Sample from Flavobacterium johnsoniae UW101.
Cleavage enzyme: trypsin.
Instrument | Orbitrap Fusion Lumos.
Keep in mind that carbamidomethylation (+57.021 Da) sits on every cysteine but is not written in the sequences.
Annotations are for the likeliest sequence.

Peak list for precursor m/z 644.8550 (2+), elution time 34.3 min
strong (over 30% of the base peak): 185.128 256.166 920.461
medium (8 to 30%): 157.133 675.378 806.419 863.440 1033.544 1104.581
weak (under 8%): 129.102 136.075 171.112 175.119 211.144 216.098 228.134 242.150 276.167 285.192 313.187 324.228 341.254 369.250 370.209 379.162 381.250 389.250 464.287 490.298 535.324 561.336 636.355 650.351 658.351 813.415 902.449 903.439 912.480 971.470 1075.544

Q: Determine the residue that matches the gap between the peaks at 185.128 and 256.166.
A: Between the peaks lies a gap of 71.038, matching alanine (A), for which the residue mass is 71.037.

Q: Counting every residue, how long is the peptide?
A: Residues: 13.

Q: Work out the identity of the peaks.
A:
175.119	y1
276.167	y2
389.250	y3
490.298	y4
561.336	y5
675.378	y6
806.419	y7
863.440	y8
920.461	y9
1033.544	y10
1104.581	y11
185.128	b2
256.166	b3
369.250	b4
658.351	y6-NH3
902.449	y9-H2O
903.439	y9-NH3
157.133	a2
341.254	a4
171.112	int(LG)
228.134	int(LGG)
242.150	int(ALG)

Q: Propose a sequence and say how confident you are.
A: ALALGGMNATLTR
Estimated probability: 0.99
Probably co-isolated: SQYVYDAGFIK, charge 2, m/z 645.82; its peaks: b2 216.098, b3 379.162, y4 464.287, y5 535.324, y6 650.351, y7 813.415, y8 912.480, y9 1075.544